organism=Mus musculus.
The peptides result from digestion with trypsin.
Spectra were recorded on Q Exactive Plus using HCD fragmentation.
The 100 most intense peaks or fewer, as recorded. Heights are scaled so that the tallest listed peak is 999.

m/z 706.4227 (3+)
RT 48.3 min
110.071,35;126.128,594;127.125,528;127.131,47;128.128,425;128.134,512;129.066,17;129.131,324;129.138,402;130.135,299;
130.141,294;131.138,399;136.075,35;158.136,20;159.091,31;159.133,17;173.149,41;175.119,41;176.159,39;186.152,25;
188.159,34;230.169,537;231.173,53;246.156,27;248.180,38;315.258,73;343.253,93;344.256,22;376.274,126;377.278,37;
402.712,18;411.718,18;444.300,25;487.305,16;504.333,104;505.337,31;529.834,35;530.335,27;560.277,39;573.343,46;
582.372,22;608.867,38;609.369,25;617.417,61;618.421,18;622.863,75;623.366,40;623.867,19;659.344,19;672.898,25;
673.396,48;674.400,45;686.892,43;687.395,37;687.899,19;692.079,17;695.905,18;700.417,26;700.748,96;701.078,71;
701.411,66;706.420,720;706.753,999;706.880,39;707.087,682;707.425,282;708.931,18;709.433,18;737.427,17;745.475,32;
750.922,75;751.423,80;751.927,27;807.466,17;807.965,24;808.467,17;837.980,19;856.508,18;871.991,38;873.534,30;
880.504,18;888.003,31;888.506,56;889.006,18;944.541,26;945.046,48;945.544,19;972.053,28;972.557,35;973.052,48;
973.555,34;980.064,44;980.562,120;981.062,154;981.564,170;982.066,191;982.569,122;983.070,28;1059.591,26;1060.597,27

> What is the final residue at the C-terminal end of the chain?
K, lysine.

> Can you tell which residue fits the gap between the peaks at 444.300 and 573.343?
The gap amounts to 129.043; the matching residue is glutamate (E) at residue mass 129.043.

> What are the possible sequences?
1. (+229.16)-LTEQK(+229.16)GEQQIQK(+229.16), very high

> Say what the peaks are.
126.128 (tag reporter), 127.125 (tag reporter), 127.131 (tag reporter), 128.128 (tag reporter), 128.134 (tag reporter), 129.131 (tag reporter), 129.138 (tag reporter), 130.135 (tag reporter), 130.141 (tag reporter), 131.138 (tag reporter), 230.169 (tag ion), 231.173 (tag ion isotope), 315.258 (a1), 343.253 (b1), 344.256 (b1 isotope), 376.274 (y1), 377.278 (y1 isotope), 444.300 (b2), 487.305 (y2-NH3), 504.333 (y2), 505.337 (y2 isotope), 529.834 (b5^2), 530.335 (b5^2 isotope), 573.343 (b3), 617.417 (y3), 618.421 (y3 isotope), 622.863 (b7^2), 623.366 (b7^2 isotope), 623.867 (b7^2 2nd isotope), 686.892 (b8^2), 687.395 (b8^2 isotope), 687.899 (b8^2 2nd isotope), 700.417 (precursor-H2O^3), 700.748 (precursor-NH3^3), 701.078 (precursor-NH3^3 isotope), 701.411 (precursor-NH3^3 2nd isotope), 706.420 (precursor^3), 706.753 (precursor^3 isotope), 707.087 (precursor^3 2nd isotope), 707.425 (precursor^3 3rd isotope), 708.931 (y8^2), 709.433 (y8^2 isotope), 745.475 (y4), 750.922 (b9^2), 751.423 (b9^2 isotope), 751.927 (b9^2 2nd isotope), 807.466 (b10^2), 807.965 (b10^2 isotope), 808.467 (b10^2 2nd isotope), 856.508 (y5-NH3), 873.534 (y5), 888.003 (y11^2), 888.506 (y11^2 isotope), 889.006 (y11^2 2nd isotope), 1059.591 (y7), 1060.597 (y7 isotope)